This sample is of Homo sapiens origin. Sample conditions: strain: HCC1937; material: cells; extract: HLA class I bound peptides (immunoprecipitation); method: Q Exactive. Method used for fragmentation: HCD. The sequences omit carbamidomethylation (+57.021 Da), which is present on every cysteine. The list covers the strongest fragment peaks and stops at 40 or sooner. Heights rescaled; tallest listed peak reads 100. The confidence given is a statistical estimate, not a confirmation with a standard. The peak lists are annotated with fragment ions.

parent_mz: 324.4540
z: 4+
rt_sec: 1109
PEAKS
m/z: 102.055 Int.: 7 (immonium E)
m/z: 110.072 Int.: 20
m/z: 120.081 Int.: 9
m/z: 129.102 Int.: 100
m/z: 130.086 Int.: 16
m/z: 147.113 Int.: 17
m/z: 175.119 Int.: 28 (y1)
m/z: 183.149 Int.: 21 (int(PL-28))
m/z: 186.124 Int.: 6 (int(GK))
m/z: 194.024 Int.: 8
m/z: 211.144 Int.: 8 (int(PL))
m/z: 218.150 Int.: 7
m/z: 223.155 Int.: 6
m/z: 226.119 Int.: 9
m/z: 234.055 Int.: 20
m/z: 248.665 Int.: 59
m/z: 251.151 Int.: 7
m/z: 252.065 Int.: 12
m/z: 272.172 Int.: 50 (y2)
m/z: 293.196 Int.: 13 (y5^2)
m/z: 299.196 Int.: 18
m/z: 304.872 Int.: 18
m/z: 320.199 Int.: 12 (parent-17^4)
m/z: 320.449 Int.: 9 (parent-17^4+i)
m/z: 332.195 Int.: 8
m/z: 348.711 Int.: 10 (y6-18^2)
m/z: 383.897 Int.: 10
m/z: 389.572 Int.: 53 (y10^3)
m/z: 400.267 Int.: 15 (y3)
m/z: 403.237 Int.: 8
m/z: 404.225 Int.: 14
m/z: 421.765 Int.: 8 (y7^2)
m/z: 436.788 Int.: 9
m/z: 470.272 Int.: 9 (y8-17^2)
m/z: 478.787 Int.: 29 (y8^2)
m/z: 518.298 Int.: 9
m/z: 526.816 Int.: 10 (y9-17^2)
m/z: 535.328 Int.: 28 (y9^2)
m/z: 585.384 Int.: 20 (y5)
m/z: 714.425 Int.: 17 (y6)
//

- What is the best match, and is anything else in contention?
  KPLNKEGKKPR - 0.99

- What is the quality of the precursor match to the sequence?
  Taking 324.4543 as the calculated m/z, the error equals -0.9 ppm.